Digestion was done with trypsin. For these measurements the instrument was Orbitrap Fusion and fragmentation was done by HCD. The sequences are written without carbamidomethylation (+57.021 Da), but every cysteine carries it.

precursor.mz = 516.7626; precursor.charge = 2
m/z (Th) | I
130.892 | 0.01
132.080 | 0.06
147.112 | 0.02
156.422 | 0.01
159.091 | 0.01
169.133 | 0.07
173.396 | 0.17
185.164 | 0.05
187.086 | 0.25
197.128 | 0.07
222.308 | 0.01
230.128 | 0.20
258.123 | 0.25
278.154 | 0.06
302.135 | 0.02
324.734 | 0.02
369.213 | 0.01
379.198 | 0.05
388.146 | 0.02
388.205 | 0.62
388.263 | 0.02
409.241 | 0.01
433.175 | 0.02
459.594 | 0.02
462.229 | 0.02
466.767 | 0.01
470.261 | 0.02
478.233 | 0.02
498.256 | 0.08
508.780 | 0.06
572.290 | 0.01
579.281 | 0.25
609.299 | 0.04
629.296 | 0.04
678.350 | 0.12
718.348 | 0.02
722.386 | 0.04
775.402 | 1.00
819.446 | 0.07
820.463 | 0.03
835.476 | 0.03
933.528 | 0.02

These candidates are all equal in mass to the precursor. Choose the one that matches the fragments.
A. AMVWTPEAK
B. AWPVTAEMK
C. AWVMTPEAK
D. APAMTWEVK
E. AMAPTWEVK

B
Matched b and y ion counts: 1 for A, 8 for B, 4 for C, 1 for D and 1 for E.

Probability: 0.99
Interpreted peaks:
147.112 y1
278.154 y2
478.233 y4
579.281 y5
678.350 y6
775.402 y7
388.205 y7^2
258.123 b2
379.198 y7-H2O^2
230.128 a2
169.133 int(PV-CO)
197.128 int(PV)
302.135 int(TAE)
369.213 int(PVTA)
433.175 int(TAEM)
498.256 int(PVTAE)
629.296 int(PVTAEM)
159.091 Imm-W